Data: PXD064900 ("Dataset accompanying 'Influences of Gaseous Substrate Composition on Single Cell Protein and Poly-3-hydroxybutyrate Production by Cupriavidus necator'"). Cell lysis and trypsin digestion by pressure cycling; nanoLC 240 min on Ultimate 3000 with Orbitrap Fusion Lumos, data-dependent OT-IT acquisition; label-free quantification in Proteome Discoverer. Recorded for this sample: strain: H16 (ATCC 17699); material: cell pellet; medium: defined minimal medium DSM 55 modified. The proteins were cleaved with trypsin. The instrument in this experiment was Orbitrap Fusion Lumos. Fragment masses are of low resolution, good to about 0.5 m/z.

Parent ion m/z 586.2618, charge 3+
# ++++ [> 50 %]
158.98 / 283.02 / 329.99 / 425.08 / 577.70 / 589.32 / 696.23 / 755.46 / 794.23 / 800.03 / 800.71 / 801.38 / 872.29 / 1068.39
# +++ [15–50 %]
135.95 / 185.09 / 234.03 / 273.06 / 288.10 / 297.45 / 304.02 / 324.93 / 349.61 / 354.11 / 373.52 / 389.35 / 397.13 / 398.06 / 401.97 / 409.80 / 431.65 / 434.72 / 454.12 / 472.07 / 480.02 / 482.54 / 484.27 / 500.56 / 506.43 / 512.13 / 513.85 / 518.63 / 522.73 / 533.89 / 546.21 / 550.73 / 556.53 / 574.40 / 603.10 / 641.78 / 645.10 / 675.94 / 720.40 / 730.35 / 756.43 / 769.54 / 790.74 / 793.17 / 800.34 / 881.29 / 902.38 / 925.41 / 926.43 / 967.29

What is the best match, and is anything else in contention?
1) SAETYHTSSPSM[+15.9949]DISK - 99%

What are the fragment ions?
immonium Y	135.95
b2	158.98
y2	234.03
b3	288.10
b9++	482.54
y9++	484.27
y11++	603.10
y6	696.23
y7	793.17
y14++	800.03
y9	967.29
y10	1068.39

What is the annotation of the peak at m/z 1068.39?
The peak at m/z 1068.39 is y10: the last 10 residues (TSSPSMDISK), charge 1+.